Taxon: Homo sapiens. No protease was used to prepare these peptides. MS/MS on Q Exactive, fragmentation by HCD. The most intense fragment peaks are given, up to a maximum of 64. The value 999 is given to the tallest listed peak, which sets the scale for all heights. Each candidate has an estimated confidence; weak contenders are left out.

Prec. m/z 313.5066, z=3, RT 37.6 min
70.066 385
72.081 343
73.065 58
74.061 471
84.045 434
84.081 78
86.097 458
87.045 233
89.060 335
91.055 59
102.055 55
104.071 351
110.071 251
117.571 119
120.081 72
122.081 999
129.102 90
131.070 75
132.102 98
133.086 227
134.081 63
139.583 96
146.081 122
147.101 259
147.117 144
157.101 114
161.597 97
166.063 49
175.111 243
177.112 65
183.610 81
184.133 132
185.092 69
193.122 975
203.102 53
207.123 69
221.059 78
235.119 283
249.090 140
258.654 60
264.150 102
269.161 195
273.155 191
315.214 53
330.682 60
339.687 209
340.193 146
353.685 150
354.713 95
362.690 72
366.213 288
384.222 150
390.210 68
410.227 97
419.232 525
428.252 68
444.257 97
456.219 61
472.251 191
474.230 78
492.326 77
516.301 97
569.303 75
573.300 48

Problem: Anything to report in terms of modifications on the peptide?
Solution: No modifications to list.

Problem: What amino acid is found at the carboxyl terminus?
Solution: Leucine or isoleucine (L/I).

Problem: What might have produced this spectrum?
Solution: {"TERSVPHL": "confident, 99%"}

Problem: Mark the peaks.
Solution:
y7++: 419.232
a1: 74.061
immonium L/I: 86.097
immonium E-H2O: 84.045
immonium P: 70.066
immonium V: 72.081
y3: 366.213
immonium H: 110.071
y2: 269.161
int. ERSV: 472.251
y1: 132.102
y7-H2O++: 410.227
y6++: 354.713
y3++: 183.610
b4: 474.230
b4-H2O: 456.219
immonium E: 102.055
a2: 203.102
b5: 573.300

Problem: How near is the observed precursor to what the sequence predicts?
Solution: The error is -0.2 ppm, given a calculated m/z of 313.5067.

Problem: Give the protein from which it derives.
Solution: Annexin A2 (ANXA2, P07355), residues 218 to 225 (shared; other genes: 1).

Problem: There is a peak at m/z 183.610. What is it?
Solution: Peak at m/z 183.610, assigned y3++: the last 3 residues (PHL), charge 2+.

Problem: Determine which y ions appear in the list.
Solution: y1, y2, y3, y6 and y7.